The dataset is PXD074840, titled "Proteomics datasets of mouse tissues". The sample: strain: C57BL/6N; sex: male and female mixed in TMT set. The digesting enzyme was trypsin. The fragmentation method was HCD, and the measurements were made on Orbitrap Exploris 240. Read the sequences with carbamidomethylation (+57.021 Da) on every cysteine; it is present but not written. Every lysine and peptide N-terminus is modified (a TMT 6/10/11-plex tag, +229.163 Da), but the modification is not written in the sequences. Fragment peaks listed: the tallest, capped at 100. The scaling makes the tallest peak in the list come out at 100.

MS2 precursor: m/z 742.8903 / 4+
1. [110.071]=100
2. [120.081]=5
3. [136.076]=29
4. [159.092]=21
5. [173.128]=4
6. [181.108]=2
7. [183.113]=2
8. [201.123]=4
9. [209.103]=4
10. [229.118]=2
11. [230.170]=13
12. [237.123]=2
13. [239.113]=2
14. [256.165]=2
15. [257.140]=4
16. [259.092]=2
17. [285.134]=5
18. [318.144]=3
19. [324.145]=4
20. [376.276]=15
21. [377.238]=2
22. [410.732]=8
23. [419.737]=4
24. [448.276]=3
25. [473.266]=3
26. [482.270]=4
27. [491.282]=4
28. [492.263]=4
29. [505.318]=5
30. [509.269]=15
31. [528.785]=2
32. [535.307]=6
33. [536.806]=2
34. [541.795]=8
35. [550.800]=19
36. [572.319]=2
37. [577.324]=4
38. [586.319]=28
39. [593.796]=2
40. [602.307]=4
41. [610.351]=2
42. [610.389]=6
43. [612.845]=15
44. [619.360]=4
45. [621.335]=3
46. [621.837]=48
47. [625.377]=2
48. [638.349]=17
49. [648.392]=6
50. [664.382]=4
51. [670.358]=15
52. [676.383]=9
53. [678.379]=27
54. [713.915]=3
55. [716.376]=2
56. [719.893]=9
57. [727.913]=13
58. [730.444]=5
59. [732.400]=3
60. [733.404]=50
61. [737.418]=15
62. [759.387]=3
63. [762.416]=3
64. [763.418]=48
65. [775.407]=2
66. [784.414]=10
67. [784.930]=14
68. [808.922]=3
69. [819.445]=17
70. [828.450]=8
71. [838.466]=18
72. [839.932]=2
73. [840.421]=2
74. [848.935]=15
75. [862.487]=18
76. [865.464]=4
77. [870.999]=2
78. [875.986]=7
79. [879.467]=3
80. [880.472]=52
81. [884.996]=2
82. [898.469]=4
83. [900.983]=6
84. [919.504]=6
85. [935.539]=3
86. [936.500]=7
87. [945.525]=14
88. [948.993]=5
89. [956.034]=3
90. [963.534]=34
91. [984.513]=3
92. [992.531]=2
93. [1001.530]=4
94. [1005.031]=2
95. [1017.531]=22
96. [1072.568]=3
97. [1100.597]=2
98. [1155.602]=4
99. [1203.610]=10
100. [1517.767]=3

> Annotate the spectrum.
376.276 (y1 +K), 610.389 (y3 +PH), 256.165 (y4+++ +R), 577.324 (y8++), 612.845 (y9++ +A), 670.358 (y10++ +D), 719.893 (y11++ +V), 784.414 (y12++ +E), 848.935 (y13++ +E), 898.469 (y14++ +V), 948.993 (y15++ +T), 984.513 (y16++ +A), 491.282 (b3 +GFG), 638.349 (b4 +F), 737.418 (b5 +V), 838.466 (b6 +T), 1001.530 (b7 +Y), 1072.568 (b8 +A), 775.407 (y12-H2O++), 839.932 (y13-H2O++), 840.421 (y13-NH3++), 473.266 (b3-H2O), 1155.602 (b9-H2O), 610.351 (a4), 110.071 (immonium H), 120.081 (immonium F), 136.076 (immonium Y), 230.170 (intact tag)

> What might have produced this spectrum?
1) GFGFVTYATVEEVDAAMNARPHK	0.99
Probable second peptide in the scan: FASLDVTHAALVNSLWHFGGNEK, charge 4, m/z 743.65; its peaks: 448.276 (b2), 505.318 (y2), 535.307 (b3), 619.360 (y3), 648.392 (b4), 676.383 (y4), 733.404 (y5), 763.418 (b5), 862.487 (b6), 880.472 (y6), 963.534 (b7), 1017.531 (y7), 1100.597 (b8), 1203.610 (y8), 1517.767 (y11)